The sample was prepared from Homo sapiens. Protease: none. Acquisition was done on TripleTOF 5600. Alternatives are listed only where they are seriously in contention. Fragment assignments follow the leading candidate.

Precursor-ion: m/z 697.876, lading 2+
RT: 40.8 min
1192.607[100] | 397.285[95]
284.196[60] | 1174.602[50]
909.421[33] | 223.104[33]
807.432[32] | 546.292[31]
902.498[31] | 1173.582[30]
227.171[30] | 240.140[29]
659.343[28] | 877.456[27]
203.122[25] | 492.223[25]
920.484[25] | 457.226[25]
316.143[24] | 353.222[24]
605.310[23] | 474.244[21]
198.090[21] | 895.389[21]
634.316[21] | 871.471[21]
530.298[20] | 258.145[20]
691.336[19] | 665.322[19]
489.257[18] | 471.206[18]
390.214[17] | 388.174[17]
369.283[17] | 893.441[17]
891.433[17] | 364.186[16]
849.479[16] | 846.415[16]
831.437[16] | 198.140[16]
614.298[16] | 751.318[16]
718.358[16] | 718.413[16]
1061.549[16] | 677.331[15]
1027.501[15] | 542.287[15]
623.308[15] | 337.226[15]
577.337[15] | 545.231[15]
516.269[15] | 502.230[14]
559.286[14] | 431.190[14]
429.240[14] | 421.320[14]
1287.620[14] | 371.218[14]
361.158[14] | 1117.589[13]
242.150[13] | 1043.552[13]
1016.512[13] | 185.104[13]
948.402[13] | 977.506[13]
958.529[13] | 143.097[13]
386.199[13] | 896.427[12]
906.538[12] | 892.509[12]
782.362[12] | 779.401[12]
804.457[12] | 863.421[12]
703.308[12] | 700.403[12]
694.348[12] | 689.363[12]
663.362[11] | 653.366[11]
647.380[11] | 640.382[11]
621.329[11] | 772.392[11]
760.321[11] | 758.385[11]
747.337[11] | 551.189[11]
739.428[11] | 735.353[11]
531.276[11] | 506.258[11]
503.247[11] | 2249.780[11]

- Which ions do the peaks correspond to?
  1192.607 -> b12 | 397.285 -> b4 | 284.196 -> b3 | 1174.602 -> b12-H2O | 546.292 -> y6 | 902.498 -> b9-H2O | 227.171 -> b2 | 920.484 -> b9 | 258.145 -> int. GLS | 369.283 -> a4 | 893.441 -> y9-H2O | 364.186 -> int. LSY | 849.479 -> b8 | 831.437 -> b8-H2O | 718.413 -> b7 | 677.331 -> y7 | 1117.589 -> b11-H2O | 242.150 -> y3-H2O | 1016.512 -> b10-H2O | 386.199 -> int. NTGI | 892.509 -> a9 | 700.403 -> b7-H2O | 689.363 -> precursor-NH3^2+ | 647.380 -> b6

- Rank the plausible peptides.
  ILGLSYAMANTGIA
Reliability: firm

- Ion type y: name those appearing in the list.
  y6 and y7.